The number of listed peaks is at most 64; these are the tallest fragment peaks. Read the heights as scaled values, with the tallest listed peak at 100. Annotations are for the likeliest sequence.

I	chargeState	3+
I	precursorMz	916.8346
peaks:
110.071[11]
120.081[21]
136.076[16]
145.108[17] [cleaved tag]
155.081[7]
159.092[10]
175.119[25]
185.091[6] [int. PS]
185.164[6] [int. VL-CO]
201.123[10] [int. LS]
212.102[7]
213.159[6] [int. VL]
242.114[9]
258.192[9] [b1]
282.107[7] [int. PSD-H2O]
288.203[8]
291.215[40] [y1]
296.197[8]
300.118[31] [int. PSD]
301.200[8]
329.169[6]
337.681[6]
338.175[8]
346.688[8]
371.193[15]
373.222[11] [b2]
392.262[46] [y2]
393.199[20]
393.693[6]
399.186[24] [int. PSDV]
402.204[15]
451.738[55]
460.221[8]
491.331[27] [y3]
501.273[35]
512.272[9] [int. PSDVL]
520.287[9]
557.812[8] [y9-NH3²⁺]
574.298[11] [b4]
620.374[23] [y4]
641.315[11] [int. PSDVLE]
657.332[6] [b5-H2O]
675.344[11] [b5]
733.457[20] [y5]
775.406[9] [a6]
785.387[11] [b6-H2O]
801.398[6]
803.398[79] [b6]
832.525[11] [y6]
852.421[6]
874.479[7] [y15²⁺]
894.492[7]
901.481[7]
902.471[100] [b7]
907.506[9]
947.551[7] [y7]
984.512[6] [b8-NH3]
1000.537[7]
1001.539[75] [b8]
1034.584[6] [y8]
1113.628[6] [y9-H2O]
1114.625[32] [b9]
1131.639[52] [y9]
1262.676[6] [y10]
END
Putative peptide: (+144.10)-LN(+0.98)SNTQVVLLSATMPSDVLEVTK(+144.10)
Posterior probability: 90%
Lower-ranked matches: (+144.10)-LNSN(+0.98)TQVVLLSATMPSDVLEVTK(+144.10) (10%)
The doubt is over which residue is modified.
Modified residues: an iTRAQ 4-plex tag on the N-terminus, deamidation on N2 and an iTRAQ 4-plex tag on K23
Chemical formula: C114[13C]6H206N28[15N]2O40S
Theoretical neutral mass: 2747.4870 Da
Precursor mass error: -1.8 ppm
Cleavages seen: 18 of 22
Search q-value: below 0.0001
Protein's organism: Mus musculus
Precursor neutral mass: 2747.482 Da

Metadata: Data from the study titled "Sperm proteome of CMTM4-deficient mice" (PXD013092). Species: Mus musculus. Proteins were cut into peptides with trypsin. Acquisition was done on Q Exactive.